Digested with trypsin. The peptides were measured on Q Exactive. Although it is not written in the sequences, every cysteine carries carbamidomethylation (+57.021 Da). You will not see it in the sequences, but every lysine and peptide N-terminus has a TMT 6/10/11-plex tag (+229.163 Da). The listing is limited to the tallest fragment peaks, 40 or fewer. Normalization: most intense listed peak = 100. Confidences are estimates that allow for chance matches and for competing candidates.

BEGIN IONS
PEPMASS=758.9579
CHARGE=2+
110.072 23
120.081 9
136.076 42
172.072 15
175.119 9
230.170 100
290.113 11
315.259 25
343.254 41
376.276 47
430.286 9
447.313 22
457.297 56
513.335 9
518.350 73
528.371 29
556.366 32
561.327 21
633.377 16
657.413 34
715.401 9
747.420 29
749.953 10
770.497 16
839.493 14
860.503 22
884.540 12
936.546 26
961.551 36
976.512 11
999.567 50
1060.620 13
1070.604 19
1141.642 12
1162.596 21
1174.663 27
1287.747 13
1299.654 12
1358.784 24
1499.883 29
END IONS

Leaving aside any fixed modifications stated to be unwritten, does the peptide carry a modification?
The answer is no.

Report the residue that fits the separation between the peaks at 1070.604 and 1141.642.
The residue matching the gap of 71.038 is alanine (A), residue mass 71.037.

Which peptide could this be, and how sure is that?
LNVTLNDAAK (0.99)

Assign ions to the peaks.
376.276 → y1
447.313 → y2
518.350 → y3
633.377 → y4
747.420 → y5
860.503 → y6
961.551 → y7
1060.620 → y8
1174.663 → y9
343.254 → b1
457.297 → b2
556.366 → b3
657.413 → b4
770.497 → b5
884.540 → b6
999.567 → b7
1070.604 → b8
1141.642 → b9
430.286 → y2-17
315.259 → a1
528.371 → a3
749.953 → parent-18^2
230.170 → intact tag

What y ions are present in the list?
y1, y2, y3, y4, y5, y6, y7, y8 and y9.

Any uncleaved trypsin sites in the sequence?
No, none.

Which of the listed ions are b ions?
b1, b2, b3, b4, b5, b6, b7, b8 and b9.

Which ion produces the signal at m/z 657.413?
m/z 657.413 is due to b4, that is, the first 4 residues (LNVT), charge 1+.